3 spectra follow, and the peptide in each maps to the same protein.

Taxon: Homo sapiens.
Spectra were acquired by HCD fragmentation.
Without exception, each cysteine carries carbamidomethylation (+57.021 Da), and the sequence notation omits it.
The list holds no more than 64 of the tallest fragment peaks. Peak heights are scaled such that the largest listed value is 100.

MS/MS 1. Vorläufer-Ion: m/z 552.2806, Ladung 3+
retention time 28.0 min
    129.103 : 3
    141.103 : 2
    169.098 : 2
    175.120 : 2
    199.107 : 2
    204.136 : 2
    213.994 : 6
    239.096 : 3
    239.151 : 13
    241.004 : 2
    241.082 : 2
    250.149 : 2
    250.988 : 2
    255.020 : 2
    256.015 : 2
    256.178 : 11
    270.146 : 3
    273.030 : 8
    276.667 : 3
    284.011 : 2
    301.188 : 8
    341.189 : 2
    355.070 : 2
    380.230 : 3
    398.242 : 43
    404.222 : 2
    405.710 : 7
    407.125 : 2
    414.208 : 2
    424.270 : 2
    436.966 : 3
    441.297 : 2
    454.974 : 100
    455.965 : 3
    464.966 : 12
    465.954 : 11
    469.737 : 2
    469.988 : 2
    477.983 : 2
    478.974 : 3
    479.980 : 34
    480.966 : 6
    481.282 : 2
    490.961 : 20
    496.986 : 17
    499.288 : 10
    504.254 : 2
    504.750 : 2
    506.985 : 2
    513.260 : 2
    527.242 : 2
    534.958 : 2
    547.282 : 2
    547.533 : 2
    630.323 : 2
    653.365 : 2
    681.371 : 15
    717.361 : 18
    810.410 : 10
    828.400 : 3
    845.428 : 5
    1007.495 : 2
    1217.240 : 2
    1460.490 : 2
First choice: VRPAQEEQSMTPPGK 99%
Assignments:
    129.103 : 3 y1-H2O
    141.103 : 2 ?
    169.098 : 2 ?
    175.120 : 2 ?
    199.107 : 2 ?
    204.136 : 2 y2
    213.994 : 6 ?
    239.096 : 3 ?
    239.151 : 13 b2-NH3
    241.004 : 2 ?
    241.082 : 2 ?
    250.149 : 2 y5²⁺
    250.988 : 2 ?
    255.020 : 2 ?
    256.015 : 2 ?
    256.178 : 11 b2
    270.146 : 3 ?
    273.030 : 8 ?
    276.667 : 3 b5²⁺
    284.011 : 2 ?
    301.188 : 8 y3
    341.189 : 2 b6²⁺
    355.070 : 2 ?
    380.230 : 3 y4-H2O
    398.242 : 43 y4
    404.222 : 2 ?
    405.710 : 7 b7²⁺
    407.125 : 2 ?
    414.208 : 2 y8-H2O²⁺
    424.270 : 2 b4
    436.966 : 3 ?
    441.297 : 2 ?
    454.974 : 100 ?
    455.965 : 3 ?
    464.966 : 12 ?
    465.954 : 11 ?
    469.737 : 2 b8²⁺
    469.988 : 2 ?
    477.983 : 2 ?
    478.974 : 3 ?
    479.980 : 34 ?
    480.966 : 6 ?
    481.282 : 2 y5-H2O
    490.961 : 20 ?
    496.986 : 17 ?
    499.288 : 10 y5
    504.254 : 2 b9-H2O²⁺
    504.750 : 2 b9-NH3²⁺
    506.985 : 2 ?
    513.260 : 2 b9²⁺
    527.242 : 2 ?
    534.958 : 2 ?
    547.282 : 2 ?
    547.533 : 2 ?
    630.323 : 2 y6
    653.365 : 2 ?
    681.371 : 15 b6
    717.361 : 18 y7
    810.410 : 10 b7
    828.400 : 3 y8-NH3
    845.428 : 5 y8
    1007.495 : 2 b9-H2O
    1217.240 : 2 ?
    1460.490 : 2 ?

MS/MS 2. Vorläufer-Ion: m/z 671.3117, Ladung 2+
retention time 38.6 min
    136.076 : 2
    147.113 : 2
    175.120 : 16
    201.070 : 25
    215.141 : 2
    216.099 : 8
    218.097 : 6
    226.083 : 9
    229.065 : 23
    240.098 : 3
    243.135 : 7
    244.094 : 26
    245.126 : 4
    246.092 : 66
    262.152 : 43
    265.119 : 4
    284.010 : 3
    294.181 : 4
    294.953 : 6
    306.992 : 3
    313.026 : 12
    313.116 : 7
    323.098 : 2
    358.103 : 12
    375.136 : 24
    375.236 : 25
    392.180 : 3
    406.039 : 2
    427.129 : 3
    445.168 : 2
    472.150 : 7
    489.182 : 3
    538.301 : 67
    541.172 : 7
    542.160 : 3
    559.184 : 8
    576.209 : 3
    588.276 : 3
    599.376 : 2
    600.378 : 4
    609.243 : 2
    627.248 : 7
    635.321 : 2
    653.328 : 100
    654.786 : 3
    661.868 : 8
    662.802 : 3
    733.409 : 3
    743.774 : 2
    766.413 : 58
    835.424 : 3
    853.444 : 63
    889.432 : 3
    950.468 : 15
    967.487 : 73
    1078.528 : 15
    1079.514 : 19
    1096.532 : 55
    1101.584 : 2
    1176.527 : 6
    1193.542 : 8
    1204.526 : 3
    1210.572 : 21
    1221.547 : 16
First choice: MNENSIDYISR 99%
Assignments:
    136.076 : 2 imm Y
    147.113 : 2 ?
    175.120 : 16 y1
    201.070 : 25 ?
    215.141 : 2 ?
    216.099 : 8 internal-NE-CO
    218.097 : 6 a2
    226.083 : 9 internal-NE-H2O
    229.065 : 23 b2-NH3
    240.098 : 3 ?
    243.135 : 7 ?
    244.094 : 26 internal-NE
    245.126 : 4 y2-NH3
    246.092 : 66 b2
    262.152 : 43 y2
    265.119 : 4 ?
    284.010 : 3 ?
    294.181 : 4 ?
    294.953 : 6 ?
    306.992 : 3 ?
    313.026 : 12 ?
    313.116 : 7 ?
    323.098 : 2 ?
    358.103 : 12 ?
    375.136 : 24 b3
    375.236 : 25 y3
    392.180 : 3 internal-IDY
    406.039 : 2 ?
    427.129 : 3 ?
    445.168 : 2 internal-NENS
    472.150 : 7 b4-NH3
    489.182 : 3 b4
    538.301 : 67 y4
    541.172 : 7 ?
    542.160 : 3 ?
    559.184 : 8 b5-NH3
    576.209 : 3 b5
    588.276 : 3 ?
    599.376 : 2 ?
    600.378 : 4 ?
    609.243 : 2 ?
    627.248 : 7 ?
    635.321 : 2 y5-H2O
    653.328 : 100 y5
    654.786 : 3 ?
    661.868 : 8 ?
    662.802 : 3 precursor-NH3²⁺
    733.409 : 3 ?
    743.774 : 2 ?
    766.413 : 58 y6
    835.424 : 3 ?
    853.444 : 63 y7
    889.432 : 3 ?
    950.468 : 15 y8-NH3
    967.487 : 73 y8
    1078.528 : 15 y9-H2O
    1079.514 : 19 y9-NH3
    1096.532 : 55 y9
    1101.584 : 2 ?
    1176.527 : 6 ?
    1193.542 : 8 y10-NH3
    1204.526 : 3 ?
    1210.572 : 21 y10
    1221.547 : 16 ?

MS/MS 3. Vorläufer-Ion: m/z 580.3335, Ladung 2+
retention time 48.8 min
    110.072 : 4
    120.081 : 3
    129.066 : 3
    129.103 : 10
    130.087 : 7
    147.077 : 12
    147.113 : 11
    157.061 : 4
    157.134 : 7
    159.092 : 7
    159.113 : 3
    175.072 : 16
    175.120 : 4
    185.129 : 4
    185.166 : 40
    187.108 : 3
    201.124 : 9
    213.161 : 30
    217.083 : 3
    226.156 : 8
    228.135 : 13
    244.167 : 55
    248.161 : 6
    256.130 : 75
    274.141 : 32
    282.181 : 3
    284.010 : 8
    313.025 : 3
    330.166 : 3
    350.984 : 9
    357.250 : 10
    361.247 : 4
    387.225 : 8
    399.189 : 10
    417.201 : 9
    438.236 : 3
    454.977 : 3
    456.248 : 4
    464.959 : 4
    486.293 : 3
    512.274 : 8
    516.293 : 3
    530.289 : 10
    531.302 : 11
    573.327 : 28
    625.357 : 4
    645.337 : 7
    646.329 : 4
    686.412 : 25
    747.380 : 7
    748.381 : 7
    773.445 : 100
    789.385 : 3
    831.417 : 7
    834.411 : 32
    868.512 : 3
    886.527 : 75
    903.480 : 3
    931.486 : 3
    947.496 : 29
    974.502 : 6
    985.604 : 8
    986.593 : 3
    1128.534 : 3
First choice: SSVLSLSELPK 99%
Assignments:
    110.072 : 4 ?
    120.081 : 3 ?
    129.066 : 3 ?
    129.103 : 10 y1-H2O
    130.087 : 7 y1-NH3
    147.077 : 12 a2
    147.113 : 11 y1
    157.061 : 4 b2-H2O
    157.134 : 7 ?
    159.092 : 7 ?
    159.113 : 3 internal-SV-CO
    175.072 : 16 b2
    175.120 : 4 ?
    185.129 : 4 ?
    185.166 : 40 internal-VL-CO
    187.108 : 3 internal-SV
    201.124 : 9 internal-LS
    213.161 : 30 internal-VL
    217.083 : 3 internal-SE
    226.156 : 8 y2-H2O
    228.135 : 13 ?
    244.167 : 55 y2
    248.161 : 6 ?
    256.130 : 75 b3-H2O
    274.141 : 32 b3
    282.181 : 3 ?
    284.010 : 8 ?
    313.025 : 3 ?
    330.166 : 3 internal-LSE
    350.984 : 9 ?
    357.250 : 10 y3
    361.247 : 4 ?
    387.225 : 8 b4
    399.189 : 10 ?
    417.201 : 9 internal-SLSE
    438.236 : 3 ?
    454.977 : 3 ?
    456.248 : 4 b5-H2O
    464.959 : 4 ?
    486.293 : 3 y4
    512.274 : 8 ?
    516.293 : 3 ?
    530.289 : 10 ?
    531.302 : 11 ?
    573.327 : 28 y5
    625.357 : 4 ?
    645.337 : 7 ?
    646.329 : 4 ?
    686.412 : 25 y6
    747.380 : 7 ?
    748.381 : 7 ?
    773.445 : 100 y7
    789.385 : 3 ?
    831.417 : 7 ?
    834.411 : 32 ?
    868.512 : 3 y8-H2O
    886.527 : 75 y8
    903.480 : 3 ?
    931.486 : 3 ?
    947.496 : 29 ?
    974.502 : 6 ?
    985.604 : 8 y9
    986.593 : 3 ?
    1128.534 : 3 ?

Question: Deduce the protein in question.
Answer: Protein cramped-like (CRAMP1, Q96RY5).

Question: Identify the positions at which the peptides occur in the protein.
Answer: VRPAQEEQSMTPPGK (757-771), SSVLSLSELPK (1036-1046), MNENSIDYISR (1225-1235).

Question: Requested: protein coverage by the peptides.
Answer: Sequence coverage: 37/1269 residues, 3%.